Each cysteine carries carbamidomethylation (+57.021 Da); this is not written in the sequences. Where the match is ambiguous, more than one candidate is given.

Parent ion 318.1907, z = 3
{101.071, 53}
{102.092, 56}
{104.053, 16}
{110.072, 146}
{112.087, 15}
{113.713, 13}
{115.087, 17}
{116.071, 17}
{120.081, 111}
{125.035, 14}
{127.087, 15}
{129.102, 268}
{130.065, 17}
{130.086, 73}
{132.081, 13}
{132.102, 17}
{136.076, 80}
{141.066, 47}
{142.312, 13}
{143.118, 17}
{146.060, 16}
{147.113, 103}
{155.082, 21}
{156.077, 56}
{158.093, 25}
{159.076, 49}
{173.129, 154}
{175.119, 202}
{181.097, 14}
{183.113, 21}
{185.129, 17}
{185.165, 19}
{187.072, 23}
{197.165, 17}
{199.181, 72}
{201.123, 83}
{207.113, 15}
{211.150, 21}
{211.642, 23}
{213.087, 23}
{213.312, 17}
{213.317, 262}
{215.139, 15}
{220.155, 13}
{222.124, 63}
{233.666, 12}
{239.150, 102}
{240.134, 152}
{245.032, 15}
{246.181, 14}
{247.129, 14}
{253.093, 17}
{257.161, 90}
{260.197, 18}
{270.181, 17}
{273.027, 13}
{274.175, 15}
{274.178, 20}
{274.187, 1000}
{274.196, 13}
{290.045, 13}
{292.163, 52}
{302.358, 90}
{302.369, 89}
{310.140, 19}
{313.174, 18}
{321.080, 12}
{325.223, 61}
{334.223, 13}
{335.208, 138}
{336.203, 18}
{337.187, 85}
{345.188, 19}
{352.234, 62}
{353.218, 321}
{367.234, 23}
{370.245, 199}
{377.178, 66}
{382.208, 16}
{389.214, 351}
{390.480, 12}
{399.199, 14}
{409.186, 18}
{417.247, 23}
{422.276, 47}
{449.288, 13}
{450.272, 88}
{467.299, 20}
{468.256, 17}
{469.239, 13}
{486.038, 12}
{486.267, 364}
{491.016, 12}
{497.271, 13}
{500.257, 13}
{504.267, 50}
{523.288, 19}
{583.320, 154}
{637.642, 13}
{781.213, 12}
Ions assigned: 175.119 (y1) | 274.187 (y2) | 389.214 (y3) | 486.267 (y4) | 583.320 (y5) | 292.163 (y5++) | 257.161 (b2) | 370.245 (b3) | 467.299 (b4) | 158.093 (y1-NH3) | 468.256 (y4-H2O) | 469.239 (y4-NH3) | 239.150 (b2-H2O) | 240.134 (b2-NH3) | 120.081 (b2-H2O++) | 352.234 (b3-H2O) | 353.218 (b3-NH3) | 449.288 (b4-H2O) | 450.272 (b4-NH3) | 101.071 (a1) | 213.087 (internal PD) | 310.140 (internal PPD) | 112.087 (imm(R-NH3))
Putative IDs:
- QKIPPDVR (99%)
Modified residues: none
Calculated mass: 951.5502 Da
Error: +0.1 ppm
Explained intensity: 53%
Cleavages seen: 6 of 7
Observed mass: 951.550 Da
Cleavage: one end was not made by the enzyme
Stretches of unproven order: Q1-K2

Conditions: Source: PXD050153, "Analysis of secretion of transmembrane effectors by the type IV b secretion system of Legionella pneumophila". This one is from Legionella pneumophila. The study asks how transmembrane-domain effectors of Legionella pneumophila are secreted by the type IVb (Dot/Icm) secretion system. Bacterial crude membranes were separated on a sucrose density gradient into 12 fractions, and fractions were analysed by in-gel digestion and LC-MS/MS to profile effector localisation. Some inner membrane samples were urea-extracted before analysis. The proteins underwent trypsin digestion. Acquired on Q Exactive with HCD.